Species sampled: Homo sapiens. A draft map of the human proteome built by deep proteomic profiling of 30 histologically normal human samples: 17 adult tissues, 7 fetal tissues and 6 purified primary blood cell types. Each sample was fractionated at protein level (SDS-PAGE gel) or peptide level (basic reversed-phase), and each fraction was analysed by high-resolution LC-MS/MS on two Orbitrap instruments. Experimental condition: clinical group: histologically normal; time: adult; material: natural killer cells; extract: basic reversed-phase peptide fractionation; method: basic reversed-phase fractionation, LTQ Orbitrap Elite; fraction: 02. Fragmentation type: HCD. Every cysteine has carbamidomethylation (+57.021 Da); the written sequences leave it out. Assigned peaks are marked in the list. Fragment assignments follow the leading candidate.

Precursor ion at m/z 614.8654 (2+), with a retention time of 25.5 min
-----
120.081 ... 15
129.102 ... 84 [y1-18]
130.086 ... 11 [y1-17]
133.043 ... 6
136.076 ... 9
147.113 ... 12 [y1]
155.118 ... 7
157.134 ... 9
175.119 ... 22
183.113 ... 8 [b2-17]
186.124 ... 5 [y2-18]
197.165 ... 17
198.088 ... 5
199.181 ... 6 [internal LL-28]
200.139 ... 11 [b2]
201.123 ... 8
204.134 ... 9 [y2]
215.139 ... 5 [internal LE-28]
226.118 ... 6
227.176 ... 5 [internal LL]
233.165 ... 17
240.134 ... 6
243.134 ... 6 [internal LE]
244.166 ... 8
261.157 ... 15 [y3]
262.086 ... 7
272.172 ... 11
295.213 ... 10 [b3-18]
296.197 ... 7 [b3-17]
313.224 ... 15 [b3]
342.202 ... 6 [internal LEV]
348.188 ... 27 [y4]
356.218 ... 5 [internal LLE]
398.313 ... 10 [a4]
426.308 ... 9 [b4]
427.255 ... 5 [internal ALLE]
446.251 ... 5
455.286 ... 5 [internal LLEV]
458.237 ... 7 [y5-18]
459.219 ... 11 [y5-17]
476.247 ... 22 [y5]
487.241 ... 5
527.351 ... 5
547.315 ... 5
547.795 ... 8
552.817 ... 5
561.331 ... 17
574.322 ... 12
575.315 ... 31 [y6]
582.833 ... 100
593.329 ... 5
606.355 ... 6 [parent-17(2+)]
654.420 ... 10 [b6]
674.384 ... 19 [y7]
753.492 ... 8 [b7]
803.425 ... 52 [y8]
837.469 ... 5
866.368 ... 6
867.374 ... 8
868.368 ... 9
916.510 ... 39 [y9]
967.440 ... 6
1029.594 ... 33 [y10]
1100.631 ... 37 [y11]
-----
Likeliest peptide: KALLEVVQSGGK (prob. 99%)
Mods: none
Precursor mass error: -2.0 ppm
Matched intensity: 61%
Cleavages seen: 11 of 11
Precursor neutral mass: 1227.716 Da